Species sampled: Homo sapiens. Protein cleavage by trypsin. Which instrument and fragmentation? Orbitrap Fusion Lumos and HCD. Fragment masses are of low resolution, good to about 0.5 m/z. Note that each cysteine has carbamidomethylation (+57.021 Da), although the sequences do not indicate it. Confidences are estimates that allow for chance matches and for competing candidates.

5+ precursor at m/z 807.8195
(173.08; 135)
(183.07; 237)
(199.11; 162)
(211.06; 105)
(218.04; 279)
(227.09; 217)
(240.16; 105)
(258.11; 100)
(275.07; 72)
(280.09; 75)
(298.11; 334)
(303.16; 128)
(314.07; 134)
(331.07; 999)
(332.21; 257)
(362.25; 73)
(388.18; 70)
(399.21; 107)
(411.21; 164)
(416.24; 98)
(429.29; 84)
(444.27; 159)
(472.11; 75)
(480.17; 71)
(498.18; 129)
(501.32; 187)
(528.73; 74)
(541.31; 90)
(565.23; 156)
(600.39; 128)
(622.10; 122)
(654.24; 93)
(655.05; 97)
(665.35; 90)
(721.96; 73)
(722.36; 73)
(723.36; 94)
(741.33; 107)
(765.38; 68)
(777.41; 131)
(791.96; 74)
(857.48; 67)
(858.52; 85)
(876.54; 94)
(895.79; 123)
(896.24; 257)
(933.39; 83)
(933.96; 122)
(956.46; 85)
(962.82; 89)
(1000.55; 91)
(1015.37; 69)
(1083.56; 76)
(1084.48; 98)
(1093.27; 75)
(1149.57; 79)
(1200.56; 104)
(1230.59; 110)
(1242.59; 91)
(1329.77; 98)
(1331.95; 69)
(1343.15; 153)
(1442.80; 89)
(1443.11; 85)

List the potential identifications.
CGLLPISPEALSLGEVAYHDYHGILVDEEEKVLIQK (almost certain)

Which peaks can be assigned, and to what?
275.07 y2, 388.18 y3, 501.32 y4, 600.39 y5, 857.48 y7, 429.29 y7++, 1230.59 y10, 1329.77 y11, 665.35 y11++, 1442.80 y12, 721.96 y12++, 1083.56 y18++, 1200.56 y20++, 876.54 y22+++, 1343.15 y23++, 895.79 y23+++, 933.39 y24+++, 1443.11 y25++, 218.04 b2, 331.07 b3, 444.27 b4, 541.31 b5, 654.24 b6, 741.33 b7, 258.11 y2-NH3, 723.36 b7-H2O, 303.16 a3, 416.24 a4

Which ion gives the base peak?
At m/z 331.07: b3, corresponding to the first 3 residues (CGL), charge 1+.

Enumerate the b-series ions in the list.
b2, b3, b4, b5, b6 and b7.

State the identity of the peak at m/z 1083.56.
You are looking at y18++ at m/z 1083.56, which corresponds to the last 18 residues (HDYHGILVDEEEKVLIQK), charge 2+.

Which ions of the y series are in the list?
y2, y3, y4, y5, y7, y10, y11, y12, y18, y20, y22, y23, y24 and y25.